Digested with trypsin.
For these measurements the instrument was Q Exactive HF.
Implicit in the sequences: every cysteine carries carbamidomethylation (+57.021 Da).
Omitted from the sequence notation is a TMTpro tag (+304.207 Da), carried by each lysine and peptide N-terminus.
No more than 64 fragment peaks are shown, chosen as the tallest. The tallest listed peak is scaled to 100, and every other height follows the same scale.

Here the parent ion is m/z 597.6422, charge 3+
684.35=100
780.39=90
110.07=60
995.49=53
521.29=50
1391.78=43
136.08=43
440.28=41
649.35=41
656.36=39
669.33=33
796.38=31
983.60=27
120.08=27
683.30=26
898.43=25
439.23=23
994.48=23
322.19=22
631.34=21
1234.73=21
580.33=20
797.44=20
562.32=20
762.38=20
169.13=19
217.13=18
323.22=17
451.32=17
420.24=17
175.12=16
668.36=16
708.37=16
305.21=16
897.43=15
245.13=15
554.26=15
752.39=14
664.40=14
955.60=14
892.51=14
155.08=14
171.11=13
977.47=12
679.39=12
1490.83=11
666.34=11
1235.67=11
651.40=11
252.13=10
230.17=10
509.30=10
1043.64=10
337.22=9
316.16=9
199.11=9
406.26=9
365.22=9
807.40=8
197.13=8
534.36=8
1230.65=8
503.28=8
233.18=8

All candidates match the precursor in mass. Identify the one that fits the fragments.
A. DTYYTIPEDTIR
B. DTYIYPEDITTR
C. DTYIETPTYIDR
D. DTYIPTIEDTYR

D = DTYIPTIEDTYR. Matched b and y ions per candidate: 4 for A, 6 for B, 6 for C and 11 for D.

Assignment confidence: firm
Identified fragments:
immonium Y 136.08
y1 175.12
tag ion 305.21
b1 420.24
y3 439.23
b2-H2O 503.28
b2 521.29
y4 554.26
a3 656.36
b3-H2O 666.34
y5 683.30
b3 684.35
y6 796.38
b4 797.44
y7 897.43
y8 994.48